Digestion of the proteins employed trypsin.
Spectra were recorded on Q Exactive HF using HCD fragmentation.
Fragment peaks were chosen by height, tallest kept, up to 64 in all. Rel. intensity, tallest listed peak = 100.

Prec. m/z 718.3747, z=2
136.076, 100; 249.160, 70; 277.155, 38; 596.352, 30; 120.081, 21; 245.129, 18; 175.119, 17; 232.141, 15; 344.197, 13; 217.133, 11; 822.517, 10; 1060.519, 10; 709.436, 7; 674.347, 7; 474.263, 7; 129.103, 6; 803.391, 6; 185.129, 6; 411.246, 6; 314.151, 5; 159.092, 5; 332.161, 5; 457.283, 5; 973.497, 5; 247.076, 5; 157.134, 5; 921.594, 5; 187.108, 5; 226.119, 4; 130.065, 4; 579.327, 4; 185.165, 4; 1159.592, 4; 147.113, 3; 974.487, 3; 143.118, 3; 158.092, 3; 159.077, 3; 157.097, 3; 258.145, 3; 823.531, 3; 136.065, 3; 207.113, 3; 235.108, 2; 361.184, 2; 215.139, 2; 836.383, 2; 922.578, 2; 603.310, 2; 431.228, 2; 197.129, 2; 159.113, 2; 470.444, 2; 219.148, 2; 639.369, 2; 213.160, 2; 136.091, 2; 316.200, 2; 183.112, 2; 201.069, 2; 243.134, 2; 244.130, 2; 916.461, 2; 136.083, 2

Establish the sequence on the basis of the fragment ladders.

The uncharged mass of the precursor at m/z 718.3747 (2+) is 1434.735 Da.

y series, read from the C-terminus, beginning at water plus a proton (19.018):
y1 175.119: +156.101 = R
y2 232.141: +57.022 = G
y3 361.184: +129.043 = E
y4 474.263: +113.079 = L/I
y5 603.310: +129.047 = E
y6 674.347: +71.037 = A
y7 803.391: +129.044 = E
y9 973.497: +170.106 = maybe A + V, or G + L/I; order not shown
y10 1060.519: +87.022 = S
y11 1159.592: +99.073 = V
Gap from the last y ion to MH+: 276.15 = maybe L/I + Y; order not shown

Partial sequence: [276.15]VS[170.106]EAELEGR. Read L as L or I.

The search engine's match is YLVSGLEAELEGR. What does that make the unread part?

- YL: calculated 276.147, observed 276.15
- GL: calculated 170.106, observed 170.106
Whole peptide: calculated 1434.735 Da, measured 1434.735.

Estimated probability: 0.99
Assigned peaks: immonium Y at 136.076, y1-NH3+ at 158.092, int. VS-CO at 159.113, y1+ at 175.119, int. LV-CO at 185.165, int. VS at 187.108, int. LV at 213.160, int. LE-CO at 215.139, int. VSG-H2O at 226.119, y2+ at 232.141, int. LE at 243.134, int. VSG at 244.130, a2+ at 249.160, int. SGL at 258.145, b2+ at 277.155, y3+ at 361.184, y4+ at 474.263, y5+ at 603.310, y6+ at 674.347, y7+ at 803.391, y9+ at 973.497, y10+ at 1060.519, y11+ at 1159.592